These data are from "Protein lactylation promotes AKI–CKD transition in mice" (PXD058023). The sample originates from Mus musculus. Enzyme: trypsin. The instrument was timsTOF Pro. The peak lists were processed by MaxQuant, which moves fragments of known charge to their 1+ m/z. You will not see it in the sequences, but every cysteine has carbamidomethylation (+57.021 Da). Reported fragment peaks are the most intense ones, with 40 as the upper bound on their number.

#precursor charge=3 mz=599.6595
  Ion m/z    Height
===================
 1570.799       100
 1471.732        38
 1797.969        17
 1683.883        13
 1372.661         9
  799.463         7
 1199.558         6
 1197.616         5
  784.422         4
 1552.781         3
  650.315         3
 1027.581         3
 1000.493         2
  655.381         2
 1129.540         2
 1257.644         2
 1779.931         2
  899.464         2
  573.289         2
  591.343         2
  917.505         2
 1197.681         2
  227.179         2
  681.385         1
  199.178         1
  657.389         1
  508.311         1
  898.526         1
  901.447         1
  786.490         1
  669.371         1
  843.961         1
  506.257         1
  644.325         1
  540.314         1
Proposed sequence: LLVVDKETDEFFK(hib)K
Match confidence: good
Mods: hydroxyisobutyrylation on K13
Elemental formula: C84H133N17O26
Calculated monoisotopic mass: 1795.9608 Da
Precursor mass error: -2.3 ppm
Matched intensity: 75%
Backbone bonds with an ion: 11 of 13
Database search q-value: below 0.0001
From protein: Na(+)/H(+) exchange regulatory cofactor NHE-RF1 (Nherf1, P70441)
Residues: 223-236
Explained peaks: 508.311 (y3), 655.381 (y4), 784.422 (y5), 1000.493 (y7), 1129.540 (y8), 1257.644 (y9), 1372.661 (y10), 1471.732 (y11), 1570.799 (y12), 1683.883 (y13), 227.179 (b2), 898.526 (b8), 1552.781 (y12-18), 199.178 (a2)